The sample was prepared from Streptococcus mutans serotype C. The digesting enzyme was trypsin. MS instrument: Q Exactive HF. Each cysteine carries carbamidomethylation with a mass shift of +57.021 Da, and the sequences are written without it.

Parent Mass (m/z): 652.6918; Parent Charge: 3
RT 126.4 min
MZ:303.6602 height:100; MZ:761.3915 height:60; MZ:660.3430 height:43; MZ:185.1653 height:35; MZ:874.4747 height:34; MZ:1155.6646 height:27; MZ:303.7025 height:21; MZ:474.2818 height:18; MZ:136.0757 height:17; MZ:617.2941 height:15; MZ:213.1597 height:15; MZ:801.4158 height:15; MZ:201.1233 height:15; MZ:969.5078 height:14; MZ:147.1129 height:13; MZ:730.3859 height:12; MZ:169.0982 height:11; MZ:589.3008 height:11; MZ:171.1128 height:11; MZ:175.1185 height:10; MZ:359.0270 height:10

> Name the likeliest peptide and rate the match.
IGAVEM(+15.99)LAPALLTADLWR
Confidence: 0.99

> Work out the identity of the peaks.
- int AP, 169.0982
- b2, 171.1128
- y1, 175.1185
- y3, 474.2818
- y4, 589.3008
- b6, 617.2941
- y5, 660.3430
- b7, 730.3859
- y6, 761.3915
- b8, 801.4158
- y7, 874.4747
- b10, 969.5078
- y10, 1155.6646